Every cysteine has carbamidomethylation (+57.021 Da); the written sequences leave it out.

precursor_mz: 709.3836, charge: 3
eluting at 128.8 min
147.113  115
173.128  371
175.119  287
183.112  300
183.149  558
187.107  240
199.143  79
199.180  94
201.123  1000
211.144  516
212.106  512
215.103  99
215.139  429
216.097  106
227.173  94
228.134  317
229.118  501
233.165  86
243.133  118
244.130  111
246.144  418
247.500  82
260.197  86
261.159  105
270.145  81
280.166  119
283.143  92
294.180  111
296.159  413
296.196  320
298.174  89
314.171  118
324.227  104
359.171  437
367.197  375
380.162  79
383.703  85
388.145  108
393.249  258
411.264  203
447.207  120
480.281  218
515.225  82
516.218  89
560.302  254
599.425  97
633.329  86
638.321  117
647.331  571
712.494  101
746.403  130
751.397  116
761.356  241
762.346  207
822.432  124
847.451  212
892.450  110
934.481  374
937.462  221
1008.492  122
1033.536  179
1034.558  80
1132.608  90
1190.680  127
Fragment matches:
ion	m/z
y1 +K	147.113
y2 +L	260.197
y5 +GNE	560.302
y6 +S	647.331
y7 +V	746.403
y8 +T	847.451
y9 +S	934.481
y11 +VV	1132.608
b2 +EL	243.133
b3 +A	314.171
b3-H2O	296.159
b4-H2O	367.197
b5-H2O	480.281
a2	215.139
internal VSG	244.130
internal SGNE	388.145
What it could be: {"ELAALFYSVVVSTVSGNELK": "99%"}
Modified residues: none
Calculated mass: 2125.1307 Da
Mass error: -0.8 ppm
Matched intensity: 27%
Bond coverage: 10 of 19
Protein's organism: Homo sapiens
Observed mass: 2125.129 Da
Order taken from the database: E1-L2, A4-V9, G16-E18

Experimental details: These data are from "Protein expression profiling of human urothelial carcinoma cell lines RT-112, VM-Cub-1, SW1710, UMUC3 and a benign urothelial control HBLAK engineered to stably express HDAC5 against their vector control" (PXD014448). The sample was sourced from Homo sapiens. Experimental condition: strain: SW1710; material: cultured cells; genotype: HDAC5 overexpression (lentiviral); health: urothelial carcinoma; medium: DMEM GlutaMAX with 10% fetal calf serum. Digestion of the proteins employed trypsin. Setup: Q Exactive, HCD.